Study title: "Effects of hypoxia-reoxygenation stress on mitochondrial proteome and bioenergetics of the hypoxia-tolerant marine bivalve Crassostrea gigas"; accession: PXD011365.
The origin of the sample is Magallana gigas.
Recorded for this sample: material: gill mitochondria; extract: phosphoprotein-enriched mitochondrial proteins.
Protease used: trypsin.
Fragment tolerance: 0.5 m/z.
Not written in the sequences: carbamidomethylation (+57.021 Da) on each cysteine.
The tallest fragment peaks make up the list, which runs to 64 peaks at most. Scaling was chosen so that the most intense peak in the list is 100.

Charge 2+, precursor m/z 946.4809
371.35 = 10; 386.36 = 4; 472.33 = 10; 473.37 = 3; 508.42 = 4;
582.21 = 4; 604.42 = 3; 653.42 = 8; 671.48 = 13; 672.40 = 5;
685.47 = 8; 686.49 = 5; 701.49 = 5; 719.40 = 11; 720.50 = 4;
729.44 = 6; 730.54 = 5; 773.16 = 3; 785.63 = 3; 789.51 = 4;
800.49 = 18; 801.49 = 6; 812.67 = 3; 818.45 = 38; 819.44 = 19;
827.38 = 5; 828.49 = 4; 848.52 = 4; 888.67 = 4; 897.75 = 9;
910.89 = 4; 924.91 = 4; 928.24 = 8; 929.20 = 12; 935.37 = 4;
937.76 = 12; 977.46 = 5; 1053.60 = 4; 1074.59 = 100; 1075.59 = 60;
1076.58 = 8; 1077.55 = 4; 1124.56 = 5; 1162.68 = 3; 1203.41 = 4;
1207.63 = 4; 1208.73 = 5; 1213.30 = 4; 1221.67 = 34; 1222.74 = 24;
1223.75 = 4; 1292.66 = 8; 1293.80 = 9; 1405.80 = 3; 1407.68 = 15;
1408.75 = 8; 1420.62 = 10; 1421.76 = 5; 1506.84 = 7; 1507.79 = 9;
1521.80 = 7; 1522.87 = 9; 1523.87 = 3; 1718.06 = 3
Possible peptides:
* GASAVVDAFPEYNVTPVR	firm, 99%
Molecular formula: C85H130N22O27; Calculated monoisotopic mass: 1890.9476 Da; Mass error: -0.2 ppm; Cleavages seen: 10 of 17; Neutral mass: 1890.947 Da
Assignments:
ion	m/z
y9	1074.59
y9 isotope	1075.59
b9	818.45
y10	1221.67
y10 isotope	1222.74
b9 isotope	819.44
b9-H2O	800.49
y12	1407.68
b8	671.48
parent-H2O 2+	937.76
y4	472.33
y3	371.35
b14	1420.62
b8-H2O	653.42
y12 isotope	1408.75
y11	1292.66
y6	685.47
y13	1506.84
b15	1521.80
b9-H2O isotope	801.49
b8 isotope	672.40
b14 isotope	1421.76
y8	977.46
y7	848.52
b7-H2O	582.21
b12	1207.63
b5	386.36
y4 isotope	473.37